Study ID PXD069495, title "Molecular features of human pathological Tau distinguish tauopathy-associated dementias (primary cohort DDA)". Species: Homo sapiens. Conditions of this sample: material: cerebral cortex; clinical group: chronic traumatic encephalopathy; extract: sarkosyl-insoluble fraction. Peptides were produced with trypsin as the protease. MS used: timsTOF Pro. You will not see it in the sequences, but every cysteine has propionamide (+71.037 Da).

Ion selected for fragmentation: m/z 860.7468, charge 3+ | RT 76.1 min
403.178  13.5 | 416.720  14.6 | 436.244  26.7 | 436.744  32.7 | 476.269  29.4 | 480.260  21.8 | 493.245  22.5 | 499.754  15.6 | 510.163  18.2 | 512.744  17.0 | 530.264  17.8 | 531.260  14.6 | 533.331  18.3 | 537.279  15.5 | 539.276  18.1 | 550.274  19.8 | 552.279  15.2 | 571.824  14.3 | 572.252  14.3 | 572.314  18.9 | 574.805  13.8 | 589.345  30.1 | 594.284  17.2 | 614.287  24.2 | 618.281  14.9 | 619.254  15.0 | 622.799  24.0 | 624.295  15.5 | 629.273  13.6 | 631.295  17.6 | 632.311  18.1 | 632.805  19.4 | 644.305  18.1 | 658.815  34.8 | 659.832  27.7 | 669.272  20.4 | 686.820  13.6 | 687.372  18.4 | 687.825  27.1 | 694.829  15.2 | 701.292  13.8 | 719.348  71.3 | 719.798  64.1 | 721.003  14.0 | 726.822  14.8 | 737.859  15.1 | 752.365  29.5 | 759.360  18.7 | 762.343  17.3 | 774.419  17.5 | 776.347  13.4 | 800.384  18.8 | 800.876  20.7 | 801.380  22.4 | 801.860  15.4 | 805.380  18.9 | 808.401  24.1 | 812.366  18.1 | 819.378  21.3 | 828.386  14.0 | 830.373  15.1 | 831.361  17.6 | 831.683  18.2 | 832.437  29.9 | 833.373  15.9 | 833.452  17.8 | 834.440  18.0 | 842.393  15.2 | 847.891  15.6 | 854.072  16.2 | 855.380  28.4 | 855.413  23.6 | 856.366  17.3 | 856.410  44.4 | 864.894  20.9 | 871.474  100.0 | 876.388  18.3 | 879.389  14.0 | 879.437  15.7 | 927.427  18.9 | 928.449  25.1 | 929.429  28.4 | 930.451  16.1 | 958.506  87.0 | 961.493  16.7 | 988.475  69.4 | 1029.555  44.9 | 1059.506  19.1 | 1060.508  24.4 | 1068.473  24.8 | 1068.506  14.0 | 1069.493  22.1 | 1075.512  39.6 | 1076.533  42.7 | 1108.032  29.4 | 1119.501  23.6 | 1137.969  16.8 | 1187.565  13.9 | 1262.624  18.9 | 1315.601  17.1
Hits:
#1 EGLHYTEVCGYDIASPNAGPLFR | 90%
Modifications: only the fixed ones
Elemental formula: C115H170N30O36S
Precursor error: +2.7 ppm
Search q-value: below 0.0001
Protein match: Tripeptidyl-peptidase 2 (TPP2, P29144)
Protein positions: 606-628
Taxon: Homo sapiens
Neutral mass: 2579.219 Da
Order not fixed by the main ion series: E1-E7, C9-D12, N17-A18, G19-R23
Fragment assignments: 871.47 = y(8)+, 958.51 = y(9)+, 719.80 = b(12)++, 1029.56 = y(10)+, 589.35 = y(5)+, 855.38 = b(15)++, 929.43 = b(8)+, 436.24 = y(8)++, 572.31 = y(5)-NH3+, 510.16 = CGYD internal, 812.37 = b(7)-H2O+, 774.42 = y(7)+, 830.37 = b(7)+, 571.82 = y(11)++, 776.35 = b(13)++
Probable co-eluting peptide: YTEHSTVGLAQQWDQLDQLGMR, 3+, precursor 859.41. Ions: 476.27 = y(4)+, 719.35 = y(6)+, 832.44 = y(7)+, 988.48 = b(9)+, 1059.51 = b(10)+, 1187.57 = b(11)+